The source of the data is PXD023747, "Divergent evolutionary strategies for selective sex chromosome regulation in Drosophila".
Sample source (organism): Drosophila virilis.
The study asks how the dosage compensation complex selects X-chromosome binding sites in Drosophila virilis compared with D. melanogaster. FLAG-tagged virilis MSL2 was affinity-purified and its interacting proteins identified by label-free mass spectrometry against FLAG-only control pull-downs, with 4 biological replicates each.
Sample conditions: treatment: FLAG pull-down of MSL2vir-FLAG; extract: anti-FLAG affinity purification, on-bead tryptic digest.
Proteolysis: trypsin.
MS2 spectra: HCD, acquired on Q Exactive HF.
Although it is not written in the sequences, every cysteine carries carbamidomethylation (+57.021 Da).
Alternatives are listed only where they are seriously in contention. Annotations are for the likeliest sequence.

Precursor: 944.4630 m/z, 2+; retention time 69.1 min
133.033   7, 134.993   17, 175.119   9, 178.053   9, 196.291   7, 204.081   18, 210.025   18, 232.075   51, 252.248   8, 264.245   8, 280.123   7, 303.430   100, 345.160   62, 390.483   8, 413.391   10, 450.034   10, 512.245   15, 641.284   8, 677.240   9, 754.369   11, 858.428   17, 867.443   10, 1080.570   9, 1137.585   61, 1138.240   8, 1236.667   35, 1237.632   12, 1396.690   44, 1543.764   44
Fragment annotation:
* 175.119 = y1
* 512.245 = y4
* 641.284 = y5
* 754.369 = y6
* 867.443 = y7
* 1080.570 = y9
* 1137.585 = y10
* 1236.667 = y11
* 1396.690 = y12
* 1543.764 = y13
* 232.075 = b2
* 345.160 = b3
* 204.081 = a2
Likeliest peptide: CAIFCVGNVLLESSYR
Posterior probability: 0.99
Modifications: only the fixed ones
Monoisotopic mass: 1886.9019 Da
Matched intensity: 60%
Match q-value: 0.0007
Species: Drosophila virilis
Observed mass: 1886.911 Da
Residues whose order the peaks leave open: C1-A2, N8-V9, S13-Y15